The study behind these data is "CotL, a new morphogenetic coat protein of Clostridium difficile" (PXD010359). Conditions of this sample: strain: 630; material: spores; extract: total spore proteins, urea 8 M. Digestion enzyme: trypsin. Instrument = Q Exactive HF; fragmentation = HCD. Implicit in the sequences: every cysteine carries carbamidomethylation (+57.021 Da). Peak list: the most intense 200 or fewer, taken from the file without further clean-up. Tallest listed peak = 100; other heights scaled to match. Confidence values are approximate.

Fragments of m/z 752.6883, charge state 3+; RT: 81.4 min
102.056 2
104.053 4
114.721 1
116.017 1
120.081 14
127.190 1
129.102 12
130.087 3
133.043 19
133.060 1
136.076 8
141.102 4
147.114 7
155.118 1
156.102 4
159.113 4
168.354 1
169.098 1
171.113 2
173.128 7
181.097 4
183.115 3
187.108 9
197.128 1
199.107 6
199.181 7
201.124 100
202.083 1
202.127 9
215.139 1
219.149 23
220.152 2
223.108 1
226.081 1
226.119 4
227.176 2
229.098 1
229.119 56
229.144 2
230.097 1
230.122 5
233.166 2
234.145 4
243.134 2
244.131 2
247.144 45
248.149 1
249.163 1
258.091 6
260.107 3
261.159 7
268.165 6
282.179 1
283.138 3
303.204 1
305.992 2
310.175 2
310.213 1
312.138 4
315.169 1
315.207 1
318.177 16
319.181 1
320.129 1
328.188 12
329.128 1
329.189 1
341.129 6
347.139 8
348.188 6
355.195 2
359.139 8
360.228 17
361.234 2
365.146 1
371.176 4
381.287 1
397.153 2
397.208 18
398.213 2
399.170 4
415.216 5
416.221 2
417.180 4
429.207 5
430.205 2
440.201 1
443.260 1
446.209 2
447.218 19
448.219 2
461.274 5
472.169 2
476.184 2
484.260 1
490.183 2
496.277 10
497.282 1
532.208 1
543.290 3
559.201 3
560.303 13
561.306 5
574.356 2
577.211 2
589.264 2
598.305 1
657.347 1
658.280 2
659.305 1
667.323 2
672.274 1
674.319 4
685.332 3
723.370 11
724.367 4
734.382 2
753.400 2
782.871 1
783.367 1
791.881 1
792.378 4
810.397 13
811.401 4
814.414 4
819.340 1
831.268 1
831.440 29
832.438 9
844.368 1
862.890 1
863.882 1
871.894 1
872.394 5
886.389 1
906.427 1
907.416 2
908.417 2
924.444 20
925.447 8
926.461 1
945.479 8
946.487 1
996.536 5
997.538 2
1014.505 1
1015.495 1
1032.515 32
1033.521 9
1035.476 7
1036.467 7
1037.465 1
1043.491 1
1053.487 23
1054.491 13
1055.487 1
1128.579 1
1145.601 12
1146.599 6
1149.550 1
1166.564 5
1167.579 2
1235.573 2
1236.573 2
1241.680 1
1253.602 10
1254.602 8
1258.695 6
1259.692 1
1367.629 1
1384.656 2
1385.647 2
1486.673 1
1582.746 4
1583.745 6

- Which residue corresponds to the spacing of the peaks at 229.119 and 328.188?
  Gap: 99.069 | Match: valine (V) | Residue mass: 99.068

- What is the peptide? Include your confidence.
  DIVSVCPTMSIENSYIEGNK
Reliability: firm

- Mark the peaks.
  102.056 immonium E
104.053 immonium M
129.102 y1-H2O
130.087 y1-NH3
133.043 immonium C(cam)
136.076 immonium Y
147.114 y1
159.113 VS-CO internal
169.098 VS-H2O internal
171.113 PT-CO internal
181.097 PT-H2O internal
187.108 VS internal
199.107 PT internal
201.124 a2
202.083 NS internal
202.127 a2 13C
215.139 IE-CO internal
229.119 b2
230.097 CP-CO internal
230.122 b2 13C
243.134 IE internal
244.131 y2-NH3
258.091 CP internal
260.107 VC internal
261.159 y2
310.175 b3-H2O
318.177 y3
319.181 y3 13C
320.129 TMS internal
328.188 b3
329.128 SVC-H2O internal
329.189 b3 13C
341.129 CPT-H2O internal
347.139 SVC internal
359.139 CPT internal
365.146 NSY internal
397.208 b4-H2O
398.213 b4-H2O 13C
415.216 b4
416.221 b4 13C
417.180 PTMS internal
429.207 y4-H2O
446.209 VSVC internal
447.218 y4
448.219 y4 13C
490.183 CPTM internal
496.277 b5-H2O
497.282 b5-H2O 13C
560.303 y5
561.306 y5 13C
659.305 PTMSIE internal
674.319 b6
723.370 y6
724.367 y6 13C
782.871 y14-H2O 2+
783.367 y14-H2O 2+ 13C
791.881 y14 2+
810.397 y7
811.401 y7 13C
862.890 y15-H2O 2+
871.894 y15 2+
906.427 y8-H2O
907.416 y8-NH3
908.417 y8-NH3 13C
924.444 y8
925.447 y8 13C
1035.476 y9-H2O
1036.467 y9-NH3
1037.465 y9-NH3 13C
1053.487 y9
1054.491 y9 13C
1055.487 y9 13C2
1149.550 y10-NH3
1166.564 y10
1236.573 y11-NH3
1253.602 y11
1254.602 y11 13C
1367.629 y12-NH3
1384.656 y12
1582.746 y14
1583.745 y14 13C
Further peaks fit a co-eluting peptide: VFLISNPCLLNSK, 2+, precursor 752.91. Ions: y2 234.145, b2 247.144, y3 348.188, b3 360.228, y4 461.274, y5 574.356, y7 831.440, y8 945.479, y9 1032.515, y10 1145.601